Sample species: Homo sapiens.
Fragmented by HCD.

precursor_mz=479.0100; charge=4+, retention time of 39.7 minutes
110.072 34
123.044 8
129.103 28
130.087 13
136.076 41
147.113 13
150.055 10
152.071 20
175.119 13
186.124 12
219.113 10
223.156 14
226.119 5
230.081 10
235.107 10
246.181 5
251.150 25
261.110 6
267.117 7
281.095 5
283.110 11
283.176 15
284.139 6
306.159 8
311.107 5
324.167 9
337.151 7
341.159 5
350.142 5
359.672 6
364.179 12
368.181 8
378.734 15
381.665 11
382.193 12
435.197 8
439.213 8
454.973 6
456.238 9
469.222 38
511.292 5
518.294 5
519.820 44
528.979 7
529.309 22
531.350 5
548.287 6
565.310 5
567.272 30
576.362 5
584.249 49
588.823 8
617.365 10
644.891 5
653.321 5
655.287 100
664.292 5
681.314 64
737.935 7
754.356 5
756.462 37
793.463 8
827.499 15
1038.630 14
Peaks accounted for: imm(H) at 110.072, y1-H2O at 129.103, y1-NH3 at 130.087, imm(Y) at 136.076, y1 at 147.113, y2 at 246.181, a2 at 283.110, PGK internal at 283.176, SVH-H2O internal at 306.159, b2 at 311.107, SVH internal at 324.167, y7^2 at 378.734, b6^2 at 381.665, y10^2 at 519.820, y5 at 531.350, y11^2 at 576.362, y12^2 at 644.891, y14^2 at 737.935, y7 at 756.462, y15-NH3^2 at 793.463, y10 at 1038.630
Top hit: YM[+15.9949]QSVHLPGKPQTLAVK - good
Precursor mass error: -6.9 ppm; Share of listed intensity explained: 35%; Cleavages seen: 9 of 16; Source protein: Polyhomeotic-like protein 1 (PHC1, P78364); Species: Homo sapiens